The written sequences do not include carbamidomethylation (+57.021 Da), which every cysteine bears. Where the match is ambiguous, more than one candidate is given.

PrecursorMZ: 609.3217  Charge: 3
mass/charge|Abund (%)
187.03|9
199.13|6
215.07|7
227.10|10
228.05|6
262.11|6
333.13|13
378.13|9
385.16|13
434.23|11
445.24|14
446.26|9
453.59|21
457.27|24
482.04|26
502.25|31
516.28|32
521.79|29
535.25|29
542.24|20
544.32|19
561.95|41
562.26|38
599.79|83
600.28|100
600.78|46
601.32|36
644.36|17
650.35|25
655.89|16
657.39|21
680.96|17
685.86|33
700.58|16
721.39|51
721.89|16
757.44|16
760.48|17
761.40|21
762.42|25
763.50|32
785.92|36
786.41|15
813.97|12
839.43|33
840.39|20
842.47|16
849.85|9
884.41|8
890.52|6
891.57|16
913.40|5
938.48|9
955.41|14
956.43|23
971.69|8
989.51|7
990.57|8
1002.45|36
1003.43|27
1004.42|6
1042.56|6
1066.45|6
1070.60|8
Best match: AALEAAEQERLQAAQAR (very high, 99%)
Modified residues: none | Mass error: -0.5 ppm | Backbone bonds with an ion: 10 of 16 | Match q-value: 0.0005
Peak labels: b4 (385.16), y11+++ (434.23), y4 (445.24), y8++ or b9++ (457.27), y5 (516.28), y9++ (521.79), b10++ (535.25), y15+++ (561.95), y6 (644.36), y11++ (650.35), b12++ (655.89), y12++ (685.86), y13++ (721.39), y7 (757.44), y14++ (785.92), y15++ (842.47), y9 (1042.56)

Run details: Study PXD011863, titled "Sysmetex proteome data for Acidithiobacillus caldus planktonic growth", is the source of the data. The sample is from Acidithiobacillus caldus. The protease here was trypsin. Instrument | LTQ Orbitrap Elite. Fragments were measured at unit resolution, so match them within 0.5 m/z.